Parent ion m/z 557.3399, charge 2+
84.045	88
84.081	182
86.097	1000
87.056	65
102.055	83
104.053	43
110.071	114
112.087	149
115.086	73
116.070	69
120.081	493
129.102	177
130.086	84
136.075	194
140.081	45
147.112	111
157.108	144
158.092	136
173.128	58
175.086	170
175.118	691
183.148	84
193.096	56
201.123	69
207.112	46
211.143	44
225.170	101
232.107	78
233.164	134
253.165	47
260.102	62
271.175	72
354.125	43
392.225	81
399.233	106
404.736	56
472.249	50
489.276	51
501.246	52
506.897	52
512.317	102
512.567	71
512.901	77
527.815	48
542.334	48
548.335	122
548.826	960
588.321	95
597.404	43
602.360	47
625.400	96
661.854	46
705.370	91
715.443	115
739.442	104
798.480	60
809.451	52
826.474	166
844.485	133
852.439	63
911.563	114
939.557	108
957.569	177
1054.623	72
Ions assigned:
imm E-H2O 84.045
imm L/I 86.097
imm N 87.056
imm E 102.055
imm R-NH3 112.087
y1-H2O 157.108
y1-NH3 158.092
int SL-CO 173.128
y1 175.118
int SL 201.123
b2-NH3 253.165
y2-NH3 271.175
b3 399.233
b7-H2O^2 404.736
y4-NH3 472.249
y4 489.276
b4 512.317
prec-H2O^2 548.335
prec-NH3^2 548.826
a5 597.404
y5 602.360
b5 625.400
y6 715.443
b6 739.442
a7 798.480
b7-NH3 809.451
b7 826.474
y7 844.485
a8 911.563
b8 939.557
y8 957.569
Sequence: RLEIINSLR
Est. probability: 0.99
Modified residues: none
Precursor error: -1.2 ppm
Explained intensity: 62%
Backbone bonds with an ion: 8 of 8
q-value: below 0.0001
From protein: glutamine--fructose-6-phosphate transaminase (isomerizing) (GFPT2, A0A671WGV0)
Residues: 518-526
Species: Sparus aurata
Measured neutral mass: 1112.665 Da
Residues whose order the peaks leave open: none

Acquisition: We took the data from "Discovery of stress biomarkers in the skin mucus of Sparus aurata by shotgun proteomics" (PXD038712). organism=Sparus aurata. Recorded for this sample: material: skin mucus; treatment: hypoxia. The peptides come from proteins digested with trypsin. Instrument used: Q Exactive.